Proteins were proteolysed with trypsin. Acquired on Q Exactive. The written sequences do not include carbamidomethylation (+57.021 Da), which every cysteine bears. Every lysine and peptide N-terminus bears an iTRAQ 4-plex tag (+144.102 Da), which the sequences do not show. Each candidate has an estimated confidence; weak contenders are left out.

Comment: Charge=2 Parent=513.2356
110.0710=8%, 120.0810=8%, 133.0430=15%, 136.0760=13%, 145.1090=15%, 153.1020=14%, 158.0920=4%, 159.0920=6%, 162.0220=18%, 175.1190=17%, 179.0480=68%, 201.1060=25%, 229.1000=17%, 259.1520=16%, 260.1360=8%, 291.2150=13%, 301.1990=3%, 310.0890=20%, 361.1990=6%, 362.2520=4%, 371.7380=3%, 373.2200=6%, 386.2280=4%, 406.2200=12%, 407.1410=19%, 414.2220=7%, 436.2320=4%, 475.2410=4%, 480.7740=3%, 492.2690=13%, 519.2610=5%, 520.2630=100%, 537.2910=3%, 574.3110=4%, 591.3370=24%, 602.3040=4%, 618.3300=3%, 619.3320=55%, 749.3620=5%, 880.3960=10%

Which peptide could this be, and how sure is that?
NFNVPMC
P(correct): 0.99

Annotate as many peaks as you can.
{"immonium F": 120.08, "immonium C(cam)": 133.04, "whole tag": 145.11, "y1": 179.05, "int PM-CO": 201.11, "int PM": 229.10, "b1": 259.15, "y2": 310.09, "b2": 406.22, "y3": 407.14, "a3": 492.27, "b3": 520.26, "a4": 591.34, "b4-NH3": 602.30, "b4": 619.33}